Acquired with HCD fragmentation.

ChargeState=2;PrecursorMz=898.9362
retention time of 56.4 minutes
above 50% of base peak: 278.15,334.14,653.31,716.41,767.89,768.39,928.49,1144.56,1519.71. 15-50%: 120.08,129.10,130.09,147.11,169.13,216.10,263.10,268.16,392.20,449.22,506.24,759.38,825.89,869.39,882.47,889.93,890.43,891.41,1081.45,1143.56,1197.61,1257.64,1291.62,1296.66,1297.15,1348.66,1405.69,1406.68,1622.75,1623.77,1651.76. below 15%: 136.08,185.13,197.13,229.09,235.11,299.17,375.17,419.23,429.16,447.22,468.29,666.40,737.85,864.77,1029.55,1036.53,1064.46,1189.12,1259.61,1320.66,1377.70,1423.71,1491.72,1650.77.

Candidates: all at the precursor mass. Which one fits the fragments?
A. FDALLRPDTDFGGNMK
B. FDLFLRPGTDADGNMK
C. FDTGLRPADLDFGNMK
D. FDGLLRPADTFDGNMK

Which one? A, FDALLRPDTDFGGNMK. Matches among the b and y ions: 22 for A, 11 for B, 11 for C and 11 for D.

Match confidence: very strong, 99%
Marked peaks: immonium F (120.08), y1-H2O (129.10), y1-NH3 (130.09), y1 (147.11), internal AL (185.13), internal GGN (229.09), a2 (235.11), b2 (263.10), y2 (278.15), b3 (334.14), y3-NH3 (375.17), y3 (392.20), a4 (419.23), internal PDTD (429.16), b4 (447.22), y4 (449.22), y5 (506.24), y6 (653.31), b6 (716.41), y14-NH3 2+ (759.38), y14 2+ (767.89), y14 2+ isotope (768.39), b15 2+ (825.89), y8 (869.39), parent-H2O 2+ (889.93), parent-NH3 2+ (890.43), b8 (928.49), b9 (1029.55), y10-NH3 (1064.46), y10 (1081.45), b10 (1144.56), b11 (1291.62), a12 (1320.66), b12 (1348.66), b13 (1405.69), a14 (1491.72), b14 (1519.71), b15 (1650.77)